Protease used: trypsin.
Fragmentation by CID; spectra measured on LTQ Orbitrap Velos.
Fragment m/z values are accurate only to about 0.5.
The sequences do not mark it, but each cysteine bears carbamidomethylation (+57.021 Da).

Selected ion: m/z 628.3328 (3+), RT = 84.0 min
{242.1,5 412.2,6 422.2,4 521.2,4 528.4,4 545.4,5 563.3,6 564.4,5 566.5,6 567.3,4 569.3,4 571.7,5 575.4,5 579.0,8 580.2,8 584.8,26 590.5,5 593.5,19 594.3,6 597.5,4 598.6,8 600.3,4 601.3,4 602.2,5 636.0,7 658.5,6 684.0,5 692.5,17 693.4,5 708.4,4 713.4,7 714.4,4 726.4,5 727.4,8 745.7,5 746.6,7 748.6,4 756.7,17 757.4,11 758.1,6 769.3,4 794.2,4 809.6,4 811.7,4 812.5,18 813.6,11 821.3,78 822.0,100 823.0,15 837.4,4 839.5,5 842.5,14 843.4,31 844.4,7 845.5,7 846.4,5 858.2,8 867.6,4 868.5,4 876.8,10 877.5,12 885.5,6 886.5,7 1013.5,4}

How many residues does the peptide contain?
15 residues.

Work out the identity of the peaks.
y(4)	563.3
y(5) +Y	726.4
y(6) +L	839.5
y(8)^2 +TD	528.4
y(9)^2 +T	579.0
y(10)^2 +N	636.0
y(11)^2 +L	692.5
y(12)^2 +E	756.7
y(13)^2 +E	821.3
y(14)^2 +Q	885.5
b(2) +LQ	242.1
b(6)	727.4
y(5)-H2O	708.4
y(13)-H2O^2	812.5
y(14)-H2O^3	584.8
b(14)-H2O^2	858.2
y(14)-H2O^2 or y(14)-NH3^2	876.8

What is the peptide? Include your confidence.
LQEELNTTDLYSYR[Label:13C(6)]K[Label:2H(4)]
Confidence in the match: 99%
Other possibilities: none